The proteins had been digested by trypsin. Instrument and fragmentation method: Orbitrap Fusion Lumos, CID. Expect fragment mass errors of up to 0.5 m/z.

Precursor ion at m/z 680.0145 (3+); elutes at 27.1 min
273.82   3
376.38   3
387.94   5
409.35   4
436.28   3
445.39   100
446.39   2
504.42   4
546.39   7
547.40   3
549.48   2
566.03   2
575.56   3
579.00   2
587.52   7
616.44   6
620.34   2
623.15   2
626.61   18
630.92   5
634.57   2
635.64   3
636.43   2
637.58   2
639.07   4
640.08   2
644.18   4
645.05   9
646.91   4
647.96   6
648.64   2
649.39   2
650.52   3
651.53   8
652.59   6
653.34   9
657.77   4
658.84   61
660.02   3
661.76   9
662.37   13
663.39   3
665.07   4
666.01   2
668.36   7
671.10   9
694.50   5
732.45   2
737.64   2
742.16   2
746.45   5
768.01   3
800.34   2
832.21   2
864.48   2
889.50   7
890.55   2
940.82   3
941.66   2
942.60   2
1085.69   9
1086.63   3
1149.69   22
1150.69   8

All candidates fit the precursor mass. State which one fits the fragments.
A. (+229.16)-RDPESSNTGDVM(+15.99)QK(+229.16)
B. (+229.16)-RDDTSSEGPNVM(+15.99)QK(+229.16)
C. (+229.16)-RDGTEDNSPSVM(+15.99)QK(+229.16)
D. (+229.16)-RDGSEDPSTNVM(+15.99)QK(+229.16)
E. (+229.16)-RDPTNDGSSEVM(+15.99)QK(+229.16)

(+229.16)-RDGSEDPSTNVM(+15.99)QK(+229.16), option D.

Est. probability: 99%
Assigned peaks: 376.38: y1 | 445.39: b6^2 | 504.42: y2 | 575.56: y8^2 | 645.05: b10^2 | 651.53: y3 | 694.50: b11^2 | 768.01: b12^2 | 889.50: b6 | 890.55: b6+i | 1149.69: y8 | 1150.69: y8+i